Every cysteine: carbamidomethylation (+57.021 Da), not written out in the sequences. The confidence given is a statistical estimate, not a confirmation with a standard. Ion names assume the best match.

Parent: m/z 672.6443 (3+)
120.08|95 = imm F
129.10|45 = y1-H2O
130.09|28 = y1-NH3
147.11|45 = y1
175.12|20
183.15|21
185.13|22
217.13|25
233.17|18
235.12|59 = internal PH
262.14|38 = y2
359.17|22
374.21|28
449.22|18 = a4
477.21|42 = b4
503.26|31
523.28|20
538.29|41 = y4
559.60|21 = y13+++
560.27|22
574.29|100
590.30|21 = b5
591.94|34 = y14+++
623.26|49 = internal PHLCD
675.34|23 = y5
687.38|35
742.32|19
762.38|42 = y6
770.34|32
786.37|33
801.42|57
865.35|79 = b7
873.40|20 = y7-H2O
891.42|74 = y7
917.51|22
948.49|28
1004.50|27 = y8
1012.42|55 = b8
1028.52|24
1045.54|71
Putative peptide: (+27.99)-VDPHLCDFLESHYLDK (more likely than not, 80%); something unlisted (less likely, 20%)

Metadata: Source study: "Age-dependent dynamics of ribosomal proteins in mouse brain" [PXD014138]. The sample was prepared from Mus musculus. Sample conditions: strain: CD-1 IGS. The sample was digested using trypsin. MS/MS acquired on Orbitrap Fusion.